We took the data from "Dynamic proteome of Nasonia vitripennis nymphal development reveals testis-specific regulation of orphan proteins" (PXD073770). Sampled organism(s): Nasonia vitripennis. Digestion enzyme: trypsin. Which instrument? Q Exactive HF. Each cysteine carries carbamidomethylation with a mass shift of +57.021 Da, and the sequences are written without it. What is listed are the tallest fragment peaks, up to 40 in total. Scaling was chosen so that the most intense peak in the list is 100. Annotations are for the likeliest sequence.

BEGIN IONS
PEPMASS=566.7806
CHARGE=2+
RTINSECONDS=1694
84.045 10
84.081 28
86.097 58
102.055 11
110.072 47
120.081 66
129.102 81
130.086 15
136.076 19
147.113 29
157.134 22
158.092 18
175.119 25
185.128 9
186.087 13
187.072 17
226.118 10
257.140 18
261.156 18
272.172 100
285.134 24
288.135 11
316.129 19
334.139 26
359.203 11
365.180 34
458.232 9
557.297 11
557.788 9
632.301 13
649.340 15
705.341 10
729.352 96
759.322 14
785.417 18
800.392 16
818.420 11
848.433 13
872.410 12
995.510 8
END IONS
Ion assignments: 147.113: y1+; 261.156: y2+; 848.433: y8+; 285.134: b2+; 759.322: b7+; 872.410: b8+; 129.102: y1-H2O+; 130.086: y1-NH3+; 257.140: a2+; 84.081: immonium K-NH3; 86.097: immonium L/I; 110.072: immonium H; 120.081: immonium F
Top hit: HFCGGSILNK (probable); HFCGGSIINK (unlikely)
Mass alone cannot separate the I and L versions.
Modifications: only the fixed ones
Calculated mass: 1131.5495 Da
Precursor mass error: -2.5 ppm
Share of listed intensity explained: 43%
Measured neutral mass: 1131.547 Da